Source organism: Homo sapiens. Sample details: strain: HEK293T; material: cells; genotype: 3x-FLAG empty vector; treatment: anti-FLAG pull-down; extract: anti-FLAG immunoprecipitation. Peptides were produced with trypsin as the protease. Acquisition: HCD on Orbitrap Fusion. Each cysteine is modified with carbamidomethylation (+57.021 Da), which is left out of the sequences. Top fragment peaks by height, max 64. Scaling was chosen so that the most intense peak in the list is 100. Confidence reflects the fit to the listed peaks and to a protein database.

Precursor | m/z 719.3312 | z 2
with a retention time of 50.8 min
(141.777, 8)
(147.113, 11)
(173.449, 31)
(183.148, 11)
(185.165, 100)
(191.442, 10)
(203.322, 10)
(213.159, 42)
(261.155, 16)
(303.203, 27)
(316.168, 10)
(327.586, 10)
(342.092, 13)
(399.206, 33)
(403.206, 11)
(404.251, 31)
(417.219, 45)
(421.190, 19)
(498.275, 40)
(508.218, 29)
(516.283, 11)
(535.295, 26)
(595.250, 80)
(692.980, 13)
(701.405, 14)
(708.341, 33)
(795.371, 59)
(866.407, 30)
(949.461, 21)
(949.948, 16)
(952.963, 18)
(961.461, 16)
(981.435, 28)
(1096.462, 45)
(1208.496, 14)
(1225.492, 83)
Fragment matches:
  147.113 y1
  261.155 y2
  421.190 y3
  508.218 y4
  595.250 y5
  708.341 y6
  795.371 y7
  866.407 y8
  981.435 y9
  1096.462 y10
  1225.492 y11
  213.159 b2
  1208.496 y11-17
  185.165 a2
Interpretation: IVEDDASISSCNK (firm)
Elemental formula: C57H96N16O25S; Calculated mass: 1436.6453 Da; Error: +1.8 ppm; Explained intensity: 58%; Source protein: Wings apart-like protein homolog (WAPL, Q7Z5K2); Position in protein: 150-162; Organism: Homo sapiens; Precursor neutral mass: 1436.648 Da; Order not shown by the fragments: I1-V2